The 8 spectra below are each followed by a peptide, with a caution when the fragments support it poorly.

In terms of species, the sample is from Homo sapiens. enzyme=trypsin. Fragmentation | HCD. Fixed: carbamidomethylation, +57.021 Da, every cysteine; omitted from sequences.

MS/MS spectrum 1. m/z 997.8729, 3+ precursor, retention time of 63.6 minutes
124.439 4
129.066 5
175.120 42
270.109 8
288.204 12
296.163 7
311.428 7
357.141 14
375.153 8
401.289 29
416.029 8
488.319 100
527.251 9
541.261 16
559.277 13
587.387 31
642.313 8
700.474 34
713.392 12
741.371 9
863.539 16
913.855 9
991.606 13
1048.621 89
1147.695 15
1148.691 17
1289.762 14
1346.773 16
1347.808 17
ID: SSEALATVTGIVDGSGSIGAAVGQYLVSLIR
Match probability: 90%
Explained intensity: 82%
Species: Homo sapiens
Residues the ladder does not order: S1-A4, L5-A6, T7-G19
Annotation: 129.07 internal GA | 175.12 y_1 | 288.20 y_2 | 357.14 b_4-H2O | 375.15 b_4 | 401.29 y_3 | 488.32 y_4 | 541.26 b_6-H2O | 559.28 b_6 | 587.39 y_5 | 642.31 b_7-H2O | 700.47 y_6 | 863.54 y_7 | 991.61 y_8 | 1048.62 y_9 | 1147.70 y_10 | 1148.69 y_10 iso1 | 1289.76 y_12

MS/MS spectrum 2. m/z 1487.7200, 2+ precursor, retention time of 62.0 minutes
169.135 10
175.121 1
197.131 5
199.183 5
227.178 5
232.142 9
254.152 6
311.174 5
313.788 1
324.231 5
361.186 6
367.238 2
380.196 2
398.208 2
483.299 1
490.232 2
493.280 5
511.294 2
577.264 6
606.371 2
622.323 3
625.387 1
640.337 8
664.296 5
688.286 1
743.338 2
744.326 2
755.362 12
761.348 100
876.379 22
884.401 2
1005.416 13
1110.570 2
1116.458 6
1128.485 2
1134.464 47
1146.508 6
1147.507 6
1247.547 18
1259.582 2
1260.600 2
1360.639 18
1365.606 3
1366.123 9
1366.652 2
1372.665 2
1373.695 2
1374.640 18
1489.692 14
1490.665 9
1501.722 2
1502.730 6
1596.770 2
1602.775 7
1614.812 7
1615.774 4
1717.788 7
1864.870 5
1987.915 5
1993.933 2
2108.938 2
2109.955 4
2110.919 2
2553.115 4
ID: LLPVGGSLEDEFDLELIEEDPSSEEGR
Match probability: 99%
Explained intensity: 81%
Species: Homo sapiens
Residues the ladder does not order: V4-E9
Annotation: 169.14 internal PV-CO | 175.12 y_1 | 197.13 internal PV | 199.18 a_2 | 227.18 b_2 | 232.14 y_2 | 254.15 internal PVG | 311.17 internal PVGG | 324.23 b_3 | 361.19 y_3 | 367.24 internal LPVG | 398.21 internal PVGGS | 490.23 y_4 | 511.29 internal PVGGSL | 577.26 y_5 | 606.37 b_7-H2O | 664.30 y_6 | 743.34 y_7-H2O | 744.33 y_7-NH3 | 761.35 y_7 | 876.38 y_8 | 1005.42 y_9 | 1110.57 b_11 | 1116.46 y_10-H2O | 1134.46 y_10 | 1247.55 y_11 | 1360.64 y_12 | 1366.12 y_25-NH3++ | 1372.67 b_13 | 1374.64 y_25++ | 1489.69 y_13 | 1596.77 b_15-H2O | 1602.78 y_14 | 1614.81 b_15 | 1717.79 y_15 | 1864.87 y_16 | 1993.93 y_17 | 2108.94 y_18 | 2109.96 y_18 iso1

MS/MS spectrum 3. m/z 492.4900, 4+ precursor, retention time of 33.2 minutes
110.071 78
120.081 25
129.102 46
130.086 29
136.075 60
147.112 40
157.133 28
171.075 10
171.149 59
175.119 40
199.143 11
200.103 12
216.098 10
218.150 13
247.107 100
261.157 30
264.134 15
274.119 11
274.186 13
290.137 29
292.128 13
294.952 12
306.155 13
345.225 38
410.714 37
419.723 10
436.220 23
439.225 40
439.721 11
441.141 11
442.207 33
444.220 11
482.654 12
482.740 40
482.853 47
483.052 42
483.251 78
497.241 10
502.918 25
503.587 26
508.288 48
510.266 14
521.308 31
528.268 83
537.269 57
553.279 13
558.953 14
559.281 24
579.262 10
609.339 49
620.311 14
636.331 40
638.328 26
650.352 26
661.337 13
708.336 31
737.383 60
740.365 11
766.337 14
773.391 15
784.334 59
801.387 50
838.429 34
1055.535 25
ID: QYPAHVSQ(+0.98)PANHVTSMAK
Match probability: 95%
Explained intensity: 37%
Species: Homo sapiens
Residues the ladder does not order: Q1-Y2, P3-Q8, P9-A10, S15-M16
Annotation: 110.07 immonium H | 129.10 y_1-H2O | 130.09 y_1-NH3 | 136.08 immonium Y | 147.11 y_1 | 218.15 y_2 | 264.13 a_2 | 274.12 b_2-H2O | 290.14 b_5-H2O++ | 292.13 b_2 | 306.16 internal PAH | 436.22 y_4 | 442.21 b_4-H2O | 444.22 y_8++ | 528.27 y_10++ | 537.27 y_5 | 559.28 y_16+++ | 579.26 b_5-H2O | 620.31 internal PANHVT | 636.33 y_6 | 766.34 b_7-NH3 | 773.39 y_7 | 838.43 y_16++ | 1055.54 y_10

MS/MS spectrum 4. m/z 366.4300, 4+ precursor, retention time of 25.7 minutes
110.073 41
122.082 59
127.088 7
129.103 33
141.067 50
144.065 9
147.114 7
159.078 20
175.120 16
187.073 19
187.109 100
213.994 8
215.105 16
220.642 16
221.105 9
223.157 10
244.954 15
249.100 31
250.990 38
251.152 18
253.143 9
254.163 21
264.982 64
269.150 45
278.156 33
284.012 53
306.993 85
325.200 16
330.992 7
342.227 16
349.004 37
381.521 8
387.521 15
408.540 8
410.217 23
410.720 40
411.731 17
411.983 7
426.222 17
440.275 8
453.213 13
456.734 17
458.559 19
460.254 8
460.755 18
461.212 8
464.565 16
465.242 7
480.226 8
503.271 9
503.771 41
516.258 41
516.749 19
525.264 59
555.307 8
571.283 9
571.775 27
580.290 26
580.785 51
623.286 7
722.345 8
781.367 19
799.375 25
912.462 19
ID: ADVQHLEDDRHK
Match probability: 90%
Explained intensity: 36%
Species: Homo sapiens
Residues the ladder does not order: V3-Q4, E7-D8, R10-H11
Annotation: 110.07 immonium H | 129.10 y_1-H2O | 147.11 y_1 | 159.08 a_2 | 187.07 b_2 | 220.64 y_3++ | 269.15 y_4-H2O++ | 278.16 y_4++ | 426.22 y_10+++ | 440.28 y_3 | 456.73 y_7++ | 464.57 y_11+++ | 480.23 internal DVQH | 516.26 y_8-H2O++ | 516.75 y_8-NH3++ | 525.26 y_8++ | 555.31 y_4 | 580.29 y_9-H2O++ | 580.79 y_9-NH3++ | 781.37 y_6-H2O | 799.38 y_6 | 912.46 y_7

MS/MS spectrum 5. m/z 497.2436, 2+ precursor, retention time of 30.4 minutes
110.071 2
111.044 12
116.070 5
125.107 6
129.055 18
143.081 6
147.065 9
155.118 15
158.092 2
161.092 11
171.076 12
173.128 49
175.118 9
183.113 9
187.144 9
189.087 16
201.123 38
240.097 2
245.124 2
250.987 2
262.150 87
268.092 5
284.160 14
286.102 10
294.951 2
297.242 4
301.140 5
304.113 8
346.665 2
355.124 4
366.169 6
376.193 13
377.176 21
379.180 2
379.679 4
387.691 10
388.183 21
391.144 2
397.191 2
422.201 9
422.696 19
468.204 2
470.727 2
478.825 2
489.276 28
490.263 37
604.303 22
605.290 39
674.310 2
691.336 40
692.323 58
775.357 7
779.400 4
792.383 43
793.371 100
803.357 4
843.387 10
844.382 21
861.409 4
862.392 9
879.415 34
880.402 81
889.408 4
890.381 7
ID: LSTSDIN(+0.98)SR
Match probability: 99%
Explained intensity: 62%
Species: Homo sapiens
Residues the ladder does not order: none
Annotation: 158.09 y_1-NH3 | 161.09 internal ST-CO | 171.08 internal ST-H2O | 173.13 a_2 | 175.12 y_1 | 183.11 b_2-H2O | 189.09 internal ST | 201.12 b_2 | 245.12 y_2-NH3 | 262.15 y_2 | 284.16 b_3-H2O | 286.10 internal TSD-H2O | 304.11 internal TSD | 346.67 y_6++ | 377.18 y_3 | 388.18 y_7-H2O++ | 391.14 internal STSD | 397.19 y_7++ | 490.26 y_4 | 605.29 y_5 | 674.31 y_6-H2O | 692.32 y_6 | 775.36 y_7-H2O | 793.37 y_7 | 862.39 y_8-H2O | 880.40 y_8

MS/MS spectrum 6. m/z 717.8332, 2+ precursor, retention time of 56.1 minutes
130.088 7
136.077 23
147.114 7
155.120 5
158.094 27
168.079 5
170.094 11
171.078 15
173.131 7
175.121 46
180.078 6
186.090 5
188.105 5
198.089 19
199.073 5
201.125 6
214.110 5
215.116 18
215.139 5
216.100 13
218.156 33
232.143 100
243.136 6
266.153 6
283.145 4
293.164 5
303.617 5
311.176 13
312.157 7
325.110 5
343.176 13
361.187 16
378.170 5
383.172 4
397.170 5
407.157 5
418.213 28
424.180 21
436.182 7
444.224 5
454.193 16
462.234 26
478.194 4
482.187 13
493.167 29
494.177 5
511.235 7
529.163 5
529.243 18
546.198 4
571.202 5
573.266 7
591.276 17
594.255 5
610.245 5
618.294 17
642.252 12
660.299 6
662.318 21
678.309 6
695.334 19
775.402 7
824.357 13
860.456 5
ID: (+43.01)-QSLEASLAETEGR at M+1
Match probability: 50%
Next best: (+43.01)-Q(+0.98)SLEASLAETEGR, probability 40%
Deamidation and a 13C precursor both add about 1 Da.
Species: Homo sapiens
Annotation for the leading candidate: 158.09 y_1-NH3 | 175.12 y_1 | 215.12 y_2-NH3 | 232.14 y_2 | 343.18 y_3-H2O | 361.19 y_3 | 444.22 y_4-H2O | 462.23 y_4 | 573.27 y_5-H2O | 591.28 y_5 | 662.32 y_6 | 775.40 y_7

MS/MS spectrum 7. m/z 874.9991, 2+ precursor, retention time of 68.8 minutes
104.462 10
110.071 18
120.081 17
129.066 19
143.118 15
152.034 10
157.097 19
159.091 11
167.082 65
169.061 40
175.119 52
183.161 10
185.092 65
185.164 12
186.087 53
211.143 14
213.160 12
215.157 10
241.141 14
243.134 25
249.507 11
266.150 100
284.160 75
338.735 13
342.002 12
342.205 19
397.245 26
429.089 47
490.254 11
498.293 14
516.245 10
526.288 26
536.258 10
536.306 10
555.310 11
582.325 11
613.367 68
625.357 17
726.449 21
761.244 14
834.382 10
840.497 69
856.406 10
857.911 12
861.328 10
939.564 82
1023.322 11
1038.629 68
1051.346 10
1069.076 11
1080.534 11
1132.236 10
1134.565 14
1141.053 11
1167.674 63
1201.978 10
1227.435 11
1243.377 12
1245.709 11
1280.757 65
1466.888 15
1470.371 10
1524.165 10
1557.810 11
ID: GQPSVLQ(+0.98)VVNLPIVER
Match probability: 99%
Explained intensity: 54%
Species: Homo sapiens
Residues the ladder does not order: G1-Q2, P3-V5, P12-E15
Annotation: 169.06 b_2-NH3 | 175.12 y_1 | 186.09 b_2 | 266.15 internal PSV-H2O | 284.16 internal PSV | 342.21 internal VLQ(+0.98) | 397.25 internal PSVL | 526.29 internal PSVLQ(+0.98) | 582.33 b_6 | 613.37 y_5 | 625.36 internal PSVLQ(+0.98)V | 726.45 y_6 | 840.50 y_7 | 939.56 y_8 | 1038.63 y_9 | 1167.67 y_10 | 1280.76 y_11

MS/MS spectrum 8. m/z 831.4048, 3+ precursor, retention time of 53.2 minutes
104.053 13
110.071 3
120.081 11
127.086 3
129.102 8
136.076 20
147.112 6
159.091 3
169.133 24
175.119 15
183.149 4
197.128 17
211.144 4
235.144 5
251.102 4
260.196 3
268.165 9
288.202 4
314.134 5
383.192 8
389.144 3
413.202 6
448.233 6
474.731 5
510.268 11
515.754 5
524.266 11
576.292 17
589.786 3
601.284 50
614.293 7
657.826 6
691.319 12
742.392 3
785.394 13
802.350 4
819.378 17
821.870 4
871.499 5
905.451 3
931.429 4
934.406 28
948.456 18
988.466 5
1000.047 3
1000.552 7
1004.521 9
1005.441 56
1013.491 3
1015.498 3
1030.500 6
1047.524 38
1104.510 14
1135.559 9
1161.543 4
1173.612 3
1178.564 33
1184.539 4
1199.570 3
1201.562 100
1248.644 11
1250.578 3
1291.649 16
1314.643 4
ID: (+43.01)-FTDHLKYVMLPVADQDQCIR
Match probability: 55%
Next best: FTDHLK(+43.01)YVMLPVADQDQCIR, probability 45%
Localization is not certain.
Species: Homo sapiens
Annotation for the leading candidate: 104.05 immonium M | 110.07 immonium H | 120.08 immonium F | 136.08 immonium Y | 169.13 internal PV-CO | 175.12 y_1 | 183.15 internal LP-CO | 197.13 internal PV | 211.14 internal LP | 268.17 internal PVA | 288.20 y_2 | 383.19 internal PVAD | 389.14 b_3-H2O | 448.23 y_3 | 474.73 b_7++ | 515.75 b_8-NH3++ | 524.27 b_8++ | 576.29 y_4 | 589.79 b_9++ | 601.28 y_10++ | 657.83 y_11++ | 691.32 y_5 | 785.39 b_6 | 802.35 y_6-NH3 | 819.38 y_6 | 931.43 b_7-NH3 | 934.41 y_7 | 948.46 b_7 | 1005.44 y_8 | 1030.50 b_8-NH3 | 1047.52 b_8 | 1104.51 y_9 | 1161.54 b_9-NH3 | 1178.56 b_9 | 1184.54 y_10-NH3 | 1201.56 y_10 | 1291.65 b_10 | 1314.64 y_11